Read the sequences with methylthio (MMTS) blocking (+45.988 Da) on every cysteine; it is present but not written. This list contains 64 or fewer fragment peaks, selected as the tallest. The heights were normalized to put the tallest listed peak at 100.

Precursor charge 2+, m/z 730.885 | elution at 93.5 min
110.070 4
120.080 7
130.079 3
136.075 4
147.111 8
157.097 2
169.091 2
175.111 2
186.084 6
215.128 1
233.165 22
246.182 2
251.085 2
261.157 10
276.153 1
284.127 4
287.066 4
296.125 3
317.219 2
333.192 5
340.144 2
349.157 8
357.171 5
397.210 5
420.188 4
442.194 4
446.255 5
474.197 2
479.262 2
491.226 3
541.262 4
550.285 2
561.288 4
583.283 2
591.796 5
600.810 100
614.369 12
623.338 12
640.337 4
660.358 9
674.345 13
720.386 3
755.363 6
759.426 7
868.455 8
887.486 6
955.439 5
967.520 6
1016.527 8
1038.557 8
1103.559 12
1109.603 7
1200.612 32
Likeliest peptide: IFPSEQVVDEAVK, probability 0.99
Mods: none; Chemical formula: C66H105N15O22; Theoretical neutral mass: 1459.7559 Da; Bond coverage: 11 of 12; Protein match: Probable enoyl-CoA hydratase, mitochondrial (HPBE_LOCUS1456, A0A183F5L4); Position in protein: 171-183; Taxon: Heligmosomoides polygyrus
Identified fragments: 120.08 is Imm-F; 147.11 is y1; 233.17 is a2; 246.18 is y2; 261.16 is b2; 317.22 is y3; 442.19 is int PSEQ; 541.26 is int PSEQV; 561.29 is y5; 600.81 is y11²⁺; 660.36 is y6; 674.35 is y12²⁺; 759.43 is y7; 887.49 is y8; 1016.53 is y9; 1103.56 is y10; 1200.61 is y11

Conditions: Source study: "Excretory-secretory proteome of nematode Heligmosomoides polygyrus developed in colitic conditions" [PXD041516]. This sample is of Heligmosomoides polygyrus bakeri origin. Conditions of this sample: material: excretory-secretory products; time: L4 stage (6 days post infection). Digestion protease: trypsin. Acquired on LTQ Orbitrap Elite.